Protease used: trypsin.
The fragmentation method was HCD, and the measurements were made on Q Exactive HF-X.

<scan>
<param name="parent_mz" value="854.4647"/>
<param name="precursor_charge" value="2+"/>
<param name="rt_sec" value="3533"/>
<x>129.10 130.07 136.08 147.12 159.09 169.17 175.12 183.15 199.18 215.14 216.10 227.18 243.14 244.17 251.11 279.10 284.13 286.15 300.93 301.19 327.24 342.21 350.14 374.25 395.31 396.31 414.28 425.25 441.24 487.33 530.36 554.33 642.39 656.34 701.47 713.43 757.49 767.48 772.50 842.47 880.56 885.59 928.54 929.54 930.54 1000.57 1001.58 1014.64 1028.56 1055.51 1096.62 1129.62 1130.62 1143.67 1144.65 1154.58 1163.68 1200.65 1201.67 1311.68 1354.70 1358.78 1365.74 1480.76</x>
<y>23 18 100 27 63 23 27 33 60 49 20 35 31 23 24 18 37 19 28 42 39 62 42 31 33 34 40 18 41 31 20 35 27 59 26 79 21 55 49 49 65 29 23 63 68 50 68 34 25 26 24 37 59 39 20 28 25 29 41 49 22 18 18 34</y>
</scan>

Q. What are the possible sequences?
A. EGYSQEELATILNLK
Estimated confidence: fairly confident

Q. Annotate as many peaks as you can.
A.
147.12: y1
374.25: y3
487.33: y4
701.47: y6
772.50: y7
885.59: y8
1014.64: y9
1143.67: y10
1358.78: y12
350.14: b3
129.10: y1-H2O
136.08: Imm-Y